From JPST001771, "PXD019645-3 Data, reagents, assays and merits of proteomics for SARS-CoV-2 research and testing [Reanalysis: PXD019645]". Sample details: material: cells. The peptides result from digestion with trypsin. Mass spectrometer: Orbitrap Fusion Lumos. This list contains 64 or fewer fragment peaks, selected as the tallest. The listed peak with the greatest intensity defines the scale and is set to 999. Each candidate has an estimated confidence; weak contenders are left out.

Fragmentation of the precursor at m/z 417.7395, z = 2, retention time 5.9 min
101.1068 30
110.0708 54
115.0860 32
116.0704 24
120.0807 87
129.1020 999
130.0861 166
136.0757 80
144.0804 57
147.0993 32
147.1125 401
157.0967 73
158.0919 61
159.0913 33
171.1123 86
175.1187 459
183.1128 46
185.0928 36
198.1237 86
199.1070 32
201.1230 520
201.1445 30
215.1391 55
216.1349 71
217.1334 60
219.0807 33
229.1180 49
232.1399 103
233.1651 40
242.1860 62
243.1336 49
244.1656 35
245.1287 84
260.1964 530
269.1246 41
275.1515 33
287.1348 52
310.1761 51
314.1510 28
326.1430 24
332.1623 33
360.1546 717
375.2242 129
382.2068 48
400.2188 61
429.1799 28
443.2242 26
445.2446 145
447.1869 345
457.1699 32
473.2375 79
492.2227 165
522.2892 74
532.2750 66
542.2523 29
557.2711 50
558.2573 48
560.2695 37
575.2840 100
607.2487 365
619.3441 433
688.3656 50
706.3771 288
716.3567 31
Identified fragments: 147.11: y1 +K, 260.20: y2 +I, 375.22: y3 +D, 522.29: y4 +F, 619.34: y5 +P, 310.18: y5^2, 706.38: y6 +S, 216.13: b2 +KS, 575.28: b5 +PFD, 688.37: b6 +I, 129.10: y1-H2O, 130.09: y1-NH3, 242.19: y2-H2O, 198.12: b2-H2O, 199.11: b2-NH3, 443.22: b4-NH3, 557.27: b5-H2O, 558.26: b5-NH3, 101.11: a1, 314.15: int SPF-H2O, 332.16: int SPF, 360.15: int PFD, 447.19: int SPFD, 473.24: int PFDI, 120.08: F immonium
Hits:
  KSPFDIK (very strong)
Bonds covered: 6 of 6
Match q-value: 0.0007
Neutral mass: 833.464 Da